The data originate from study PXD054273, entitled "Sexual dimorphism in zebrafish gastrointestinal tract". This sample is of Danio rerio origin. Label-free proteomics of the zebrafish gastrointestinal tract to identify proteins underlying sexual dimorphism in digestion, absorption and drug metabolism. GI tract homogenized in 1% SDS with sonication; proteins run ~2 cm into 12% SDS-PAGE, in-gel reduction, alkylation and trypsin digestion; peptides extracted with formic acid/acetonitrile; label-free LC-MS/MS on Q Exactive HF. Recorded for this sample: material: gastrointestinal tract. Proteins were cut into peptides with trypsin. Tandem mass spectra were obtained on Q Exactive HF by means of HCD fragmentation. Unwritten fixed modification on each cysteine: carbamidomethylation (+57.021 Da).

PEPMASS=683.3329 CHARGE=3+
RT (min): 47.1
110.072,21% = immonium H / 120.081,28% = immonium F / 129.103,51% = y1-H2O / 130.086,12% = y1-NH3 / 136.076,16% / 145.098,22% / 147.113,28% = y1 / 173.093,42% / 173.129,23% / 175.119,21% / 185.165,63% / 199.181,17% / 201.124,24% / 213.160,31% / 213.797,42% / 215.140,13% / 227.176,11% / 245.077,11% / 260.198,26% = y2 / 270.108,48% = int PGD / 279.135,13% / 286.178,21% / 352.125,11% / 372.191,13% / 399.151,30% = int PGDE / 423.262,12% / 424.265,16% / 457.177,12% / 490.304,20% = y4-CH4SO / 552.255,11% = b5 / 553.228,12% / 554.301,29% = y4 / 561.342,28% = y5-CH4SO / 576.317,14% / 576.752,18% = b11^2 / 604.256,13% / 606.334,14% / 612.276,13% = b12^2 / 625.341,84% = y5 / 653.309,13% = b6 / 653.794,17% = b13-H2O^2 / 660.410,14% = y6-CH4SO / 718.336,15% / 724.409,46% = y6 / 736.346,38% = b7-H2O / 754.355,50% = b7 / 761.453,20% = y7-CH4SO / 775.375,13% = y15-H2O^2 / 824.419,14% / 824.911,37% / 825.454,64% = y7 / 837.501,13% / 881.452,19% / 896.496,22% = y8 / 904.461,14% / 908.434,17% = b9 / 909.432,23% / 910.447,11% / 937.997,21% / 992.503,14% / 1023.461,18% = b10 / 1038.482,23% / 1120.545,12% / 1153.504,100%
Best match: VPHM[+15.9949]ATTPGDEATVAFM[+15.9949]LK [99%]
Modified residues: oxidation on M4 and oxidation on M17
Elemental formula: C89H142N22O29S2
Calculated monoisotopic mass: 2046.9754 Da
Intensity explained: 49%
Bond coverage: 12 of 18
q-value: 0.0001
Protein: Aminopeptidase NAALADL1 (naaladl1, A2BGQ8)
Residues: 71-89
Organism: Danio rerio
Neutral mass: 2046.977 Da